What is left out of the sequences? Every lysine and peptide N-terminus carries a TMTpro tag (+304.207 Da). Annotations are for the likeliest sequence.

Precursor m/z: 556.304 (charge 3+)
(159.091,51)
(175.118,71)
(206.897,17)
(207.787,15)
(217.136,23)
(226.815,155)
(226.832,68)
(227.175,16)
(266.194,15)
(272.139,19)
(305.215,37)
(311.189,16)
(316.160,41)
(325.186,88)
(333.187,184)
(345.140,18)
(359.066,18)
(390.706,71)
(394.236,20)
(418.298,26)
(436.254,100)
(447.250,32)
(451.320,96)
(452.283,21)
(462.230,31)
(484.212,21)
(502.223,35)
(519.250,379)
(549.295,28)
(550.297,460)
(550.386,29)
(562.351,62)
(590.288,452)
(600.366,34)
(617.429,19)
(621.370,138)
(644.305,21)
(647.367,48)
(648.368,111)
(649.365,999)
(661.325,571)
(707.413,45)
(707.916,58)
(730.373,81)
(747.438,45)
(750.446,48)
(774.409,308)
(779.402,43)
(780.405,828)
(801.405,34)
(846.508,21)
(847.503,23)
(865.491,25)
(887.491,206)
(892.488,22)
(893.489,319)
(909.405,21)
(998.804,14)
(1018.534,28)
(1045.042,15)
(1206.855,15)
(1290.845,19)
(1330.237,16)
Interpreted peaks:
175.12: y1
333.19: y3
462.23: y4
519.25: y5
590.29: y6
661.33: y7
774.41: y8
887.49: y9
1018.53: y10
436.25: b1
550.30: b2
649.37: b3
780.41: b4
893.49: b5
316.16: y3-NH3
502.22: y5-NH3
644.31: y7-NH3
621.37: a3
865.49: a5
227.18: LL internal
345.14: GEGT internal
305.22: whole tag
Ranking: {"MNVMLLAAGEGTR": "secure"}
Modified residues: only the fixed ones
Elemental formula: C64[13C]7H124N18[15N]2O21S2
Calculated monoisotopic mass: 1665.8867 Da
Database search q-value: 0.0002
Protein: Mannose-1-phosphate guanyltransferase (Bd0153, Q6MRD5)
Protein's organism: Bdellovibrio bacteriovorus
Neutral mass: 1665.890 Da
Stretches of unproven order: G11-T12

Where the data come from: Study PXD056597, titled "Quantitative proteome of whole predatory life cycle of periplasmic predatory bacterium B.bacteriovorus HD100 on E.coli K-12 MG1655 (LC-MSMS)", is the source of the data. The analysed material came from Bdellovibrio bacteriovorus HD100. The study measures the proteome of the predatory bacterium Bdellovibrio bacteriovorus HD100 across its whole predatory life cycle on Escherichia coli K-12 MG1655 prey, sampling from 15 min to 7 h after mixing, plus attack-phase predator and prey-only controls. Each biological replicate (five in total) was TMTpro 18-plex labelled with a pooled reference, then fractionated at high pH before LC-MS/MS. The sample: strain: HD100 and K-12 MG1655; material: cell pellet; genotype: wild type; medium: Ca/HEPES buffer. Proteins were digested with trypsin. The peptides were measured on Orbitrap Fusion Lumos.